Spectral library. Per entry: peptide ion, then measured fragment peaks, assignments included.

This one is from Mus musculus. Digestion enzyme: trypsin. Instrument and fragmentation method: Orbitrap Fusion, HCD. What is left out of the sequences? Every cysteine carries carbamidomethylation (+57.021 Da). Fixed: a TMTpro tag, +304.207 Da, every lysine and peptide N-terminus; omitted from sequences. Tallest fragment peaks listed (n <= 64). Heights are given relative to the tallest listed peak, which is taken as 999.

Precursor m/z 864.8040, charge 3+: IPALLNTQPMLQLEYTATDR
104.0533 66 imm(M)
120.0810 84
136.0757 93 imm(Y)
169.0972 71 PA internal
173.4982 622
175.1191 194 y1+
198.0876 100 NT-H2O internal
201.1057 140 PM-CO internal
216.0980 129 NT internal
228.1349 84 LN internal
229.1007 197 PM internal
230.1136 103 TQ internal
230.1706 67
242.1513 67 LQ internal
305.2151 150 whole tag
327.1302 87
342.1860 69 PML internal
390.3049 126 a1+
408.1402 79
417.2965 71
418.2995 876 b1+
421.2777 112
451.3211 357
453.2356 190
469.8050 81
470.2427 81 QPML internal
472.7826 113
505.3275 150
508.3428 268
509.3116 69 PALLN internal
514.3284 100
522.3588 95
548.3738 229
563.2797 84 y5+
579.3801 158
586.3897 484 b3+
602.4221 75
616.2990 97
646.4103 87
655.4113 174
671.4776 90 a4+
698.4719 95
699.4740 772 b4+
708.4249 66
726.3416 190 y6+
745.4552 122
746.4416 99
768.4945 92
812.5580 363 b5+
855.3845 253 y7+
868.5248 106
888.5416 69
926.6002 94 b6+
931.5428 98
938.5986 66
968.4700 215 y8+
1002.5817 118
1005.5358 146
1026.5962 131
1096.5291 211 y9+
1155.7084 90 b8+
1209.6140 209 y10+
1340.6503 90 y11+
1437.7063 999 y12+
Estimated probability: 99%

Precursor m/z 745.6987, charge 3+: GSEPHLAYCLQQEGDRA
102.0331 26
108.7498 30
110.0685 29
110.0715 353 imm(H)
110.1292 27
113.5084 51
115.0215 28
136.0762 46 imm(Y)
149.4962 48
149.5059 37
149.5242 51
149.5332 62
149.5420 125
149.5513 155
149.5617 391
149.5725 236
149.5820 180
149.5909 95
149.6093 39
167.1034 44
167.8416 37
173.4981 97
192.7207 38
207.1245 125 PH-CO internal
230.1700 64
235.1194 162 PH internal
246.1565 155 y2+
247.9712 55
251.1510 105 HL internal
323.2253 67
326.3690 60
382.8409 51
383.7138 55
392.2160 83
392.7188 574
406.2143 96
406.7166 999 b5++
418.2054 104 y4+
449.2663 107 b2+
451.3227 105
463.2581 294 b6++
498.7778 261 b7++
550.3164 79 a3+
577.3093 114
578.3134 713 b3+
675.3090 92 y6+
675.3669 333 b4+
724.3799 93
742.3959 53
778.1561 60
803.3608 104 y7+
812.4189 57 b5+
916.4496 144 y8+
1014.0589 63
1067.5253 57
1076.4808 255 y9+
1140.8533 59
1221.5488 76
1222.9781 55
1239.5457 416 y10+
1310.5830 587 y11+
1351.2218 59
1423.6674 367 y12+
1620.8014 60
Estimated probability: 99%

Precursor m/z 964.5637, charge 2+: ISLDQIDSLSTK
102.0321 31
102.1452 32
103.1737 35
103.7567 40
104.2183 34
120.0810 53
123.2387 41
136.0762 46
141.1498 58
157.8659 48
159.0100 55
173.4919 58
173.5009 999
174.3537 50
212.7538 63
215.5423 56
230.1707 292
232.1779 68
233.1810 70
305.2161 205 whole tag
322.1872 93
376.2536 102
388.2909 64
390.3065 75 a1+
418.2998 263 b1+
434.2591 69
450.5336 69
451.3215 389 y1+
468.2795 73
476.7666 73
476.8119 108
476.8510 110
489.3380 74
517.3737 91
552.3708 126 y2+
639.4032 181 y3+
733.4460 255 b4+
820.4387 80
839.5208 95 y5+
885.4464 96
932.9788 217
954.5421 123 y6+
980.5001 75
1089.6246 100 b7+
1768.9937 131
1772.9847 109
1848.7341 85
Estimated probability: 99%

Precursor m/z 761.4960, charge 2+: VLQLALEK
102.0551 55 imm(E)
110.0716 57
120.0811 123
136.0762 92
173.4987 882
175.1194 188
228.1351 70
230.1707 232
233.1810 80
242.1505 77
305.2158 292 whole tag
376.2896 203 a1+
388.2905 58
404.2847 457 b1+
406.2628 149
418.3011 172
420.2400 66
450.3202 68
451.3215 574 y1+
468.2675 57
476.8128 55
476.8827 63
476.9298 102
476.9664 76
517.3691 197 b2+
519.3498 82
522.3616 70
580.3655 219 y2+
643.3859 57
645.4275 418 b3+
648.4201 66
650.3907 203
666.3116 121
693.4487 187 y3+
714.2538 61
724.4454 70
729.4252 72
756.4753 999
758.5127 234 b4+
764.4880 199 y4+
765.4176 198
824.4822 95
825.5029 58
829.5508 258 b5+
854.4791 61
871.5010 203
877.5693 112 y5+
930.6019 68
942.6349 129 b6+
992.5424 102
1002.5418 109
1005.6320 118 y6+
1071.6802 137 b7+
1118.7156 211 y7+
1342.7339 57
1359.7504 288
1360.7460 344
1361.7284 146
1361.8684 158
1362.7469 146
1364.7615 191
1365.7668 301
1366.8984 79
1474.7805 58
Estimated probability: 99%

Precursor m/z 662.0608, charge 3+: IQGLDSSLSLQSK
101.0713 184 imm(Q)
120.0811 328
149.5403 109
149.5504 231
149.5600 437
149.5711 348
149.5806 206
169.0978 109
173.1288 246 SL-CO internal
175.1192 168
201.1237 161 SL internal
230.1706 260
270.1457 109
273.6828 104
302.1939 123
305.2155 270 whole tag
324.7050 181 y3-H2O++
358.7354 209
383.2169 206
388.2895 157
390.3057 226 a1+
418.3005 946 b1+
425.8047 105
451.3217 999 y1+
459.7653 114
469.3250 116
485.2723 158
512.8387 150
531.3846 300
538.3549 956 y2+
546.3585 425 b2+
562.3708 151
564.4058 152
603.3812 566 b3+
604.3697 175
612.8630 223
626.9025 188
634.3747 131
646.4114 206
648.4032 111 y3-H2O+
649.3865 263 y3-NH3+
665.4138 122
666.4125 552 y3+
669.9191 233
716.4650 358 b4+
718.4274 400
759.4957 156
761.3627 453
779.4958 146 y4+
792.5200 162
831.4927 572 b5+
866.5312 275 y5+
872.5844 142
918.5211 201 b6+
987.5478 462 b7-H2O+
1005.5585 298 b7+
1075.5580 148
1093.5825 171
1161.7645 145
1162.7593 155
1166.7732 177
1168.7740 132
1187.6633 266 b9-H2O+
1587.7655 120
Estimated probability: 90%

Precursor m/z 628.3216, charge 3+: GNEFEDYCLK
102.0550 115 imm(E)
110.0714 55
120.0810 434 imm(F)
136.0758 690 imm(Y)
173.4952 160
173.5047 115
175.1190 34
181.0974 53
230.0775 140
230.1704 146
233.1811 42
241.0819 43
245.0772 89 ED internal
246.1273 87
251.1028 64
259.0927 59
303.1645 49
305.2149 248 whole tag
342.0939 43
345.1831 83
353.6964 41
359.1208 107
362.2378 42 b1+
362.7210 34 y3++
376.6987 39
388.2889 293
392.1458 57 FED internal
418.2975 36
450.3196 61
451.3212 999 y1+
461.3053 53
476.2804 103 b2+
476.9348 38
488.1646 78
489.3369 90
508.3427 363
547.3535 103
560.3743 59
563.4016 38
564.4056 469 y2+
565.7886 38
577.3271 79 a3+
582.3625 80
604.3194 42
605.3230 596 b3+
618.8779 48
621.4268 227
632.4423 35
641.4325 49
659.4445 37
660.4371 63
697.9763 34
724.4360 224 y3+
730.4346 35
734.5106 75
752.3914 221 b4+
853.4394 67 a5+
881.4355 150 b5+
887.4996 58 y4+
995.4587 45
996.4611 615 b6+
1123.7317 41
1131.5305 49 a7+
1159.5236 75 b7+
Estimated probability: 99%